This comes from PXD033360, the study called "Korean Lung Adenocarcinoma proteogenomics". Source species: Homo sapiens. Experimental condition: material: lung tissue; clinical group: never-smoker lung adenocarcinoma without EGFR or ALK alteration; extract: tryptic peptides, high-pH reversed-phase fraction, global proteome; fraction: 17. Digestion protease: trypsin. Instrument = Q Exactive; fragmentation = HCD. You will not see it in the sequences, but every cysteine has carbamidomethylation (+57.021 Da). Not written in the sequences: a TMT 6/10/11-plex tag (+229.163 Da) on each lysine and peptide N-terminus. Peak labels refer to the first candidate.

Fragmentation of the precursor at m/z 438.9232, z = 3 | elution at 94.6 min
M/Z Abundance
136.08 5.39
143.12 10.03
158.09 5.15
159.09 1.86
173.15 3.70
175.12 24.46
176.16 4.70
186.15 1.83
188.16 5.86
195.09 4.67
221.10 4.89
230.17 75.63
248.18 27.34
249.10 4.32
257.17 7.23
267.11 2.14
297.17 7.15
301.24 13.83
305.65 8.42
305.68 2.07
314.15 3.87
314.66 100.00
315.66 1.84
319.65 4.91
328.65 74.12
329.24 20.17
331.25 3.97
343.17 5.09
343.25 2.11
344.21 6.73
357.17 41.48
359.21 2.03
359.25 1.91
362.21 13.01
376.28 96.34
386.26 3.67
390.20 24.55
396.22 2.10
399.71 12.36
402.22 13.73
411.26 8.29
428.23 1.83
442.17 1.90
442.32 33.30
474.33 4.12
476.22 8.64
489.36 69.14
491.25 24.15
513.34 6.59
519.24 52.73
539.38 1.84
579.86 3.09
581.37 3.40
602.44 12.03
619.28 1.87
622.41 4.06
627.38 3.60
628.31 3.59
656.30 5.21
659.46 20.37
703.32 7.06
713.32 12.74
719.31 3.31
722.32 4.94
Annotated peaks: y1 (376.28), y2 (489.36), y3 (602.44), y4 (659.46), b1 (390.20), b2 (519.24), b3 (656.30), b3++ (328.65), b4 (713.32), b4++ (357.17), y1-NH3 (359.25), b3-H2O++ (319.65), a1 (362.21), a2 (491.25), a3 (628.31), int(HG) (195.09), int(EH-H2O) (249.10), int(EH) (267.11), intact tag (230.17)
Sequence: CEHGIIK
Confidence in the match: 99%
Elemental formula: C52[13C]8H101N13[15N]2O15S; Monoisotopic mass: 1313.7531 Da; Error: -4.1 ppm; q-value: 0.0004; Organism: Homo sapiens; Neutral mass: 1313.748 Da